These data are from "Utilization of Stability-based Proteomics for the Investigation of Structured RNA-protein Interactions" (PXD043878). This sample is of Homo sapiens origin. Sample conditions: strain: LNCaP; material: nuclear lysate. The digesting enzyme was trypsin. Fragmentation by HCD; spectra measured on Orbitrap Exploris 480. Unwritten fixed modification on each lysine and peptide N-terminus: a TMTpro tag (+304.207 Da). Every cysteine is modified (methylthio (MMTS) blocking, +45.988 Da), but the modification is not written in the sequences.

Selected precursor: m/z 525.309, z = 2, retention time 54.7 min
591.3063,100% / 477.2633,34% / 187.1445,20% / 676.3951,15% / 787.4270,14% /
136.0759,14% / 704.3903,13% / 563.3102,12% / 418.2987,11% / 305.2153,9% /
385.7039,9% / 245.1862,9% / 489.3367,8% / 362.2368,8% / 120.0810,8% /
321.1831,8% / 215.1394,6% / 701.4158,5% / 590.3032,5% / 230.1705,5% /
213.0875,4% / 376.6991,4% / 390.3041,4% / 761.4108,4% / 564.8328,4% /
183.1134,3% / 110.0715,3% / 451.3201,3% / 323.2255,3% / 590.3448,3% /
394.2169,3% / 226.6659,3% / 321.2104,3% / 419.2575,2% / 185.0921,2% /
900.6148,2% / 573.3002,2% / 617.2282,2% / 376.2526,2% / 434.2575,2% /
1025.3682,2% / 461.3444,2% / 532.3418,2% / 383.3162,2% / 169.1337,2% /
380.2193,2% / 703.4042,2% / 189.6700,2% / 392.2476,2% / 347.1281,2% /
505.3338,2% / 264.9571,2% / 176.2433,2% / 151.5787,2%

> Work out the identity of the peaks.
mz,ion
245.1862,y2
362.2368,b1
477.2633,b2
591.3063,b3
704.3903,b4
573.3002,b3-18
787.4270,b5-18
563.3102,a3
676.3951,a4
187.1445,internal IT-28
215.1394,internal IT
305.2153,whole tag

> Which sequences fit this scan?
GDNITLL (90%)

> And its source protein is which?
Small nuclear ribonucleoprotein E (SNRPE, P62304), residues 81 to 87.

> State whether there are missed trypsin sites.
No site was missed.

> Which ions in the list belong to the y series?
y2.

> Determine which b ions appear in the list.
b1, b2, b3 and b4.